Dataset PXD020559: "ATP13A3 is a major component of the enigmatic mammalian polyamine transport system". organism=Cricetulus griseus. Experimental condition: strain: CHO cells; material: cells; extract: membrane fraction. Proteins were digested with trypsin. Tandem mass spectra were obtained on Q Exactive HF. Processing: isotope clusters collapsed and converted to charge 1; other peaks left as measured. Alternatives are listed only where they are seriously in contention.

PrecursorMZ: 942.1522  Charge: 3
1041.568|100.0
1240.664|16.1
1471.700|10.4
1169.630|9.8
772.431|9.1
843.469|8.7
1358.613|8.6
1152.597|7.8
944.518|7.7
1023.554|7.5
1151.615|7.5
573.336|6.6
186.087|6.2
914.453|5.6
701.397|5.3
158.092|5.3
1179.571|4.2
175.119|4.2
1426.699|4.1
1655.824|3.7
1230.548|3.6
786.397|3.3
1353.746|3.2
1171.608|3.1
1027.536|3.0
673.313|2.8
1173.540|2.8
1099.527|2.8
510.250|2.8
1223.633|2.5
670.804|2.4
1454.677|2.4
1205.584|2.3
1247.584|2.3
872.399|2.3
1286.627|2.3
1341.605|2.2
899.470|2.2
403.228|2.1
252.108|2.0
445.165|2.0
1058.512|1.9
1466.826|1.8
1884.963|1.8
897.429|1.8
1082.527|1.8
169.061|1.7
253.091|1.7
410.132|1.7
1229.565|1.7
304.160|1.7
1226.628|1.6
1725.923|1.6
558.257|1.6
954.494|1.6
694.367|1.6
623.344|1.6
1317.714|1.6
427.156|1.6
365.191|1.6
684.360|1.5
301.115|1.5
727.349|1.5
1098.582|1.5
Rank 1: NADGSIQYLHMQLLAQPTAAQGLVER
Reliability: confident, 99%
Next best: none
Chemical formula: C122H198N36O39S
Calculated monoisotopic mass: 2823.4338 Da
Error: +0.4 ppm
Explained intensity: 79%
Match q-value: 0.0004
Precursor neutral mass: 2823.435 Da
Fragment ions: 158.09 a2, 169.06 b2-NH3, 175.12 y1, 186.09 b2, 301.12 b3, 304.16 y2, 403.23 y3, 427.16 b5-H2O, 445.17 b5, 510.25 int. LHMQ, 558.26 b6, 573.34 y5, 670.80 b12-H2O^2, 684.36 y6-NH3, 701.40 y6, 727.35 b13-H2O^2, 772.43 y7, 843.47 y8, 944.52 y9, 1023.55 y10-H2O, 1041.57 y10, 1099.53 b10, 1151.62 y11-H2O, 1152.60 y11-NH3, 1169.63 y11, 1223.63 y12-NH3, 1230.55 b11, 1240.66 y12, 1353.75 y13, 1358.61 b12, 1454.68 b13-NH3, 1466.83 y14, 1471.70 b13, 1655.82 b15, 1725.92 y16